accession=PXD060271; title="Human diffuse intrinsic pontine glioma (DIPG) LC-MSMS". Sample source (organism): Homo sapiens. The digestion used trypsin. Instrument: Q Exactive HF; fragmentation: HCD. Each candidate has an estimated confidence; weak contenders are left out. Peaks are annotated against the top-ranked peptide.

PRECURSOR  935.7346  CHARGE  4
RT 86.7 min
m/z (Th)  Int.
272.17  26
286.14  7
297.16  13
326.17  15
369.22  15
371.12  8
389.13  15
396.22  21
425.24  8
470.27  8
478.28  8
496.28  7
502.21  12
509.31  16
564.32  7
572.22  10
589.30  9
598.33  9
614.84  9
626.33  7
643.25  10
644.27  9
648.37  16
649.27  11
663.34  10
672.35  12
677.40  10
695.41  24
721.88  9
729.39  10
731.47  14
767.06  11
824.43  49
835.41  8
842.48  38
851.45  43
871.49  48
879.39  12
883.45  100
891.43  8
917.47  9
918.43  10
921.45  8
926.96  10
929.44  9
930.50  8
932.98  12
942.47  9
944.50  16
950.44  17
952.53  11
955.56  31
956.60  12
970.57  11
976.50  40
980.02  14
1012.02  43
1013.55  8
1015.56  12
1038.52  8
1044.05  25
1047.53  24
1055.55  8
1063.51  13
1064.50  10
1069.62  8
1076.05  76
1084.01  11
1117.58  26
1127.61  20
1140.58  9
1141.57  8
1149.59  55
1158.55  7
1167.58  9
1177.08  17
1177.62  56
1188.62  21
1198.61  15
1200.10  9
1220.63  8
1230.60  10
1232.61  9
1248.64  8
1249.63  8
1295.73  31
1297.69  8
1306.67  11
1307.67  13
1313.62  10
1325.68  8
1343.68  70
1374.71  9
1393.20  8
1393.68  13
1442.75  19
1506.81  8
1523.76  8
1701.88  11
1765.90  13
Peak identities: 272.17: y2 | 286.14: internal LGD | 297.16: internal PAGA | 389.13: internal GDTD | 396.22: internal PAGAV | 470.27: y4 | 509.31: b6 | 589.30: y15+++ | 598.33: y5 | 677.40: b8-H2O | 695.41: b8 | 824.43: y7 | 842.48: b9 | 851.45: y15-CH4SO++ | 883.45: y15++ | 932.98: y16++ | 944.50: y17-CH4SO++ | 952.53: y8 | 955.56: b10 | 976.50: y17++ | 980.02: y18-CH4SO++ | 1012.02: y18++ | 1038.52: y19-H2O++ | 1044.05: y20-CH4SO++ | 1047.53: y19++ | 1076.05: y20++ | 1117.58: y21-CH4SO++ | 1127.61: b12 | 1140.58: y21-H2O++ | 1149.59: y21++ | 1177.62: y10 | 1306.67: y11 | 1307.67: y11 13C | 1325.68: b14-H2O | 1343.68: b14 | 1442.75: b15 | 1701.88: y15-CH4SO | 1765.90: y15
Hits:
#1 IPAGAVSVFLGDTDVFGAASVPSM(ox)KEPQKPEQPTPR | highly likely
Calculated monoisotopic mass: 3738.8927 Da
Precursor mass error: +4.4 ppm
Share of listed intensity explained: 59%
Bonds covered: 20 of 35
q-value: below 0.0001
Source protein: WASH complex subunit 2A (WASHC2A, Q641Q2)
Location: 404-439
Protein's organism: Homo sapiens
Order not shown by the fragments: I1-V6, S7-V8, G11-D12, T13-D14, P22-K25, P27-Q28, P30-E31, P33-T34, P35-R36